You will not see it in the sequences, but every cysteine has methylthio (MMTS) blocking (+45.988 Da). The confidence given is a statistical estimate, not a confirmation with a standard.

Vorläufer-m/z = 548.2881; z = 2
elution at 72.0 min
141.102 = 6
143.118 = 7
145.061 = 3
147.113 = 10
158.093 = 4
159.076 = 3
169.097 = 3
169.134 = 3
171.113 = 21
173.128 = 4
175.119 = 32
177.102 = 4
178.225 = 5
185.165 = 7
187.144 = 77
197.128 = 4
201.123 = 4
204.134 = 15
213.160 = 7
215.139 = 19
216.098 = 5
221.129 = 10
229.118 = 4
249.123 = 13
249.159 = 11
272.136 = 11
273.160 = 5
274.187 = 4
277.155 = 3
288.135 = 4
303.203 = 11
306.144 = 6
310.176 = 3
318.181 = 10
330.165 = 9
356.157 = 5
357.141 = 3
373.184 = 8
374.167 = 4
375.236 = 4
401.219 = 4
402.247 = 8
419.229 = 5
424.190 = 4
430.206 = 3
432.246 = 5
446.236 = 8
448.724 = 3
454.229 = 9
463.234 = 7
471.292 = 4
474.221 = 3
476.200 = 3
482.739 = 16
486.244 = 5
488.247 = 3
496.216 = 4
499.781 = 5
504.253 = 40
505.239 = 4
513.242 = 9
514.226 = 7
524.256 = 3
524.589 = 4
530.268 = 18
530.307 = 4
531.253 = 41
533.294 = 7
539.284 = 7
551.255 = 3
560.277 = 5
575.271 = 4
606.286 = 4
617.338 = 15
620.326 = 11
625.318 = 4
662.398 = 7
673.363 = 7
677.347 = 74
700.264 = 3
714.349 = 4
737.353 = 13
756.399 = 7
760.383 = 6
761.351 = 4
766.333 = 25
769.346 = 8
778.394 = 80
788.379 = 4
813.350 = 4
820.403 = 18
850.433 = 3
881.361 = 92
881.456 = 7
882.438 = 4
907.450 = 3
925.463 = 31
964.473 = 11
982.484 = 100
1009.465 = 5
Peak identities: 147.113: y1 | 204.134: y2 | 303.203: y3 | 432.246: y4 | 533.294: y5 | 620.326: y6 | 677.347: y7 | 778.394: y8 | 925.463: y9 | 463.234: y9++ | 982.484: y10 | 171.113: b2 | 318.181: b3 | 419.229: b4 | 760.383: y8-H2O | 907.450: y9-H2O | 454.229: y9-H2O++ | 964.473: y10-H2O | 482.739: y10-H2O++ | 401.219: b4-H2O | 143.118: a2 | 539.284: parent-H2O++ | 288.135: int(GFT-H2O) | 306.144: int(GFT)
Sequence: IGFTGSTEVGK
Match probability: 99%
Other candidates: none in contention
Modified residues: none
Formula: C48H78N12O17
Error: +0.8 ppm
Matched intensity: 39%
Bond coverage: 10 of 10
Taxon: Mus musculus
Stretches of unproven order: none
Likely co-fragmented peptide: TLDCSQGAVR, charge 2, m/z 548.25; its peaks: 175.119: y1 | 215.139: b2 | 274.187: y2 | 330.165: b3 | 402.247: y4 | 530.307: y5 | 617.338: y6 | 766.333: y7 | 881.361: y8

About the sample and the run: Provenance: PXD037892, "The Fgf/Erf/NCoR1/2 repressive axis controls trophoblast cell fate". The biological material was derived from Mus musculus. Recorded for this sample: strain: TSGFP trophoblast stem cell line; material: trophoblast stem cells; genotype: Tbl1x-3xFlag overexpression; treatment: PD0325901; dose: 3 µM; extract: anti-FLAG co-immunoprecipitation of nuclear extract, on-bead digest; method: Orbitrap Fusion Lumos. Proteolysis: trypsin. Fragmentation | HCD.